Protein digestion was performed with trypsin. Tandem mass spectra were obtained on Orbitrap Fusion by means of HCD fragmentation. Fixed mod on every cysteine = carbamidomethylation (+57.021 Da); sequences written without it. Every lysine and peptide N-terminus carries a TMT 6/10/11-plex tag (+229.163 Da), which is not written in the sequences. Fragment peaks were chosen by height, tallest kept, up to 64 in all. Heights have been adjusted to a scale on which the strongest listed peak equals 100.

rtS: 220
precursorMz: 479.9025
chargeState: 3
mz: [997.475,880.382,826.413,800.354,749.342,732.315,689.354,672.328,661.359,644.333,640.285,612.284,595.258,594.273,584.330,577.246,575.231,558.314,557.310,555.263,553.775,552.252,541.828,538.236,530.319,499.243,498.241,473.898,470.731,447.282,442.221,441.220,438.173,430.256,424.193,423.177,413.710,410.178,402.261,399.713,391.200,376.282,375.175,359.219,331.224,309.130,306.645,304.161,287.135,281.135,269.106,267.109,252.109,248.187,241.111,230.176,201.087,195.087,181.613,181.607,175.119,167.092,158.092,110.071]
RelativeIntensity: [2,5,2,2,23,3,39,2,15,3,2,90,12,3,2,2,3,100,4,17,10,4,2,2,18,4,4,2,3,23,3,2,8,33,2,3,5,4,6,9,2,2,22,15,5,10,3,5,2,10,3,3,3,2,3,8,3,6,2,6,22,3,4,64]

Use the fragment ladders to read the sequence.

Neutral precursor mass: 1436.686 Da, from m/z 479.9025 at charge 3+.

y-ion ladder, read starting at the C-terminus, from H2O plus a proton (19.018):
y1 175.119: +156.101 = R
y2 304.161: +129.042 = E
y3 441.220: +137.059 = H
y4 498.241: +57.021 = G
y5 555.263: +57.022 = G
y6 612.284: +57.021 = G
y7 749.342: +137.058 = H
y8 880.382: +131.040 = M
Last y ion to MH+: 557.31 = a gap that this step does not resolve

Starting from a proton (1.007), the b series reads from the N-terminus:
b1 359.219: +358.212 = E with the terminal +229.16
b2 430.256: +71.037 = A
b3 558.314: +128.058 = Q
b4 689.354: +131.040 = M
b5 826.413: +137.059 = H
b? 997.475: +171.062 = a gap that fits G + N (order open)
Final b -> MH+ less water: 422.21 = a gap that this step does not resolve

The peptide in the match is EAQMHGGGHER, at 1436.678 Da by calculation.

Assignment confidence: 0.99
Peak annotations: H immonium = 110.071, y1-NH3 = 158.092, int(HG-CO) = 167.092, y1 = 175.119, int(HG) = 195.087, y4-NH3++ = 241.111, int(HGG) = 252.109, int(HE) = 267.109, int(MH) = 269.106, y2-NH3 = 287.135, y2 = 304.161, y6++ = 306.645, int(HGGG) = 309.130, a1 = 331.224, b1 = 359.219, y7++ = 375.175, a2 = 402.261, b5++ = 413.710, y3-NH3 = 424.193, b2 = 430.256, y3 = 441.220, b6++ = 442.221, b7++ = 470.731, precursor-H2O+++ = 473.898, y4 = 498.241, b8++ = 499.243, a3 = 530.319, y5-NH3 = 538.236, y5 = 555.263, b3 = 558.314, y6-H2O = 594.273, y6-NH3 = 595.258, y6 = 612.284, a4 = 661.359, b4-NH3 = 672.328, b4 = 689.354, y7-NH3 = 732.315, y7 = 749.342, b5 = 826.413, y8 = 880.382, b8 = 997.475